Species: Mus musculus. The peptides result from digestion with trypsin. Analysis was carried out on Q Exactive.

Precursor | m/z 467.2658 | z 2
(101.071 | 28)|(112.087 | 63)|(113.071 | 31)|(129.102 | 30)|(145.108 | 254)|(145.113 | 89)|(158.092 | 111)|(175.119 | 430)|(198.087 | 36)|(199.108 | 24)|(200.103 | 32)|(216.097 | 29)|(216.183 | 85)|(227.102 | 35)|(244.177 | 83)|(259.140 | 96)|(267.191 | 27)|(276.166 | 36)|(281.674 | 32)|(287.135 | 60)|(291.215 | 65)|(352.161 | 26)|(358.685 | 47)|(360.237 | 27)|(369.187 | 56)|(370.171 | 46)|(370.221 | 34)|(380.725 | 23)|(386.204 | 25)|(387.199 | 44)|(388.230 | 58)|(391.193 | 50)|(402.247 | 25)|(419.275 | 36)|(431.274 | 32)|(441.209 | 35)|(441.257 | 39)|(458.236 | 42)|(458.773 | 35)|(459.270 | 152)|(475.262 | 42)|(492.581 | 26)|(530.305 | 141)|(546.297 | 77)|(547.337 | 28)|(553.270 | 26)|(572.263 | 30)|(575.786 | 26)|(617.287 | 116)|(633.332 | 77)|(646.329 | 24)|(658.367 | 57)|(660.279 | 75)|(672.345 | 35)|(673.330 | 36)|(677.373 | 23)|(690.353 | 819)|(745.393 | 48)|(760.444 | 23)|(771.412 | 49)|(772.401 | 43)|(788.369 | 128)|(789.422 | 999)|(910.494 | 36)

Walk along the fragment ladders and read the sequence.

At charge 2+, a precursor m/z of 467.2658 gives a neutral mass of 932.517 Da.

Reading the y ions from the C-terminus, with water plus a proton (19.018) as the start:
y1 175.119: +156.101 = R
y2 276.166: +101.047 = T
y4 475.262: +199.096 = a gap (could be A + Q, in either order)
y5 546.297: +71.035 = A
y6 633.332: +87.035 = S
y7 690.353: +57.021 = G
From the last y ion to the intact peptide (MH+): 243.17 = V with the terminal +144.10

Stepping through the b ions from the N-terminus, beginning from a proton (1.007):
b1 244.177: +243.170 = V with the terminal +144.10
b3 388.230: +144.053 = a gap (could be G + S, in either order)
b4 459.270: +71.040 = A
b5 530.305: +71.035 = A
b6 658.367: +128.062 = Q
The last b ion falls 257.15 short of MH+ minus water, which corresponds to a gap (could be R + T, in either order)

The peptide comes out as [iTRAQ4plex]-VGSAAQTR, calculated mass 932.516 Da.

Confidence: almost certain
Fragment annotation:
- Imm-Q, 101.071
- Imm-R-NH3, 112.087
- whole tag, 145.108
- y1-NH3, 158.092
- y1, 175.119
- internal GSA-H2O, 198.087
- internal AQ, 200.103
- internal GSA, 216.097
- a1, 216.183
- b1, 244.177
- y2-NH3, 259.140
- y2, 276.166
- internal GSAA, 287.135
- a3, 360.237
- b3-H2O, 370.221
- y3-NH3, 387.199
- b3, 388.230
- a4, 431.274
- b4-H2O, 441.257
- y4-NH3, 458.236
- b4, 459.270
- y4, 475.262
- b5, 530.305
- y5, 546.297
- y6, 633.332
- b6, 658.367
- y7-H2O, 672.345
- y7-NH3, 673.330
- y7, 690.353